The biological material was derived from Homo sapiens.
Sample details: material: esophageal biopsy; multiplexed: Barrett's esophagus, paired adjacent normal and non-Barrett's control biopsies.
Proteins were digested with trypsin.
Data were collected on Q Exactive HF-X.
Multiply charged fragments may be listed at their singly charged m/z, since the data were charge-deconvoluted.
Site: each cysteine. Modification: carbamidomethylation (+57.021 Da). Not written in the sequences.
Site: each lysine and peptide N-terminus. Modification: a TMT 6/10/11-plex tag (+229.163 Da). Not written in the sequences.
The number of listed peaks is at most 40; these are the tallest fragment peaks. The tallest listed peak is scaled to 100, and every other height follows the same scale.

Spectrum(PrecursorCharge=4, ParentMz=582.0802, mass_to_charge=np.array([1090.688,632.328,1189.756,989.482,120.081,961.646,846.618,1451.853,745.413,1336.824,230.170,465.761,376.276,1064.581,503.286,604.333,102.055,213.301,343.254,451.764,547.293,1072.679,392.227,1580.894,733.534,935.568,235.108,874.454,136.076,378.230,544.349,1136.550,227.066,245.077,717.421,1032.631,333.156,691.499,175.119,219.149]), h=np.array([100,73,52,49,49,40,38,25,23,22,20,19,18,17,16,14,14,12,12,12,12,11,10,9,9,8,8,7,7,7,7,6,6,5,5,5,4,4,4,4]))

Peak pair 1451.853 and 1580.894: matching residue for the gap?
The residue matching the gap of 129.041 is glutamate (E), residue mass 129.043.

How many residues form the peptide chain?
Its length is 13 residues.

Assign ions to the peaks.
376.276 = y1; 733.534 = y2; 846.618 = y3; 961.646 = y4; 1090.688 = y5; 1189.756 = y6; 1336.824 = y7; 1451.853 = y8; 1580.894 = y9; 343.254 = b1; 503.286 = b2; 632.328 = b3; 745.413 = b4; 874.454 = b5; 989.482 = b6; 1136.550 = b7; 1072.679 = y5-H2O; 717.421 = y8-H2O 2+; 604.333 = a3; 227.066 = internal ED-H2O; 245.077 = internal ED; 102.055 = E immonium; 120.081 = F immonium; 230.170 = whole tag

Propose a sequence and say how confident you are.
LCELEDFVEDLKK (99%)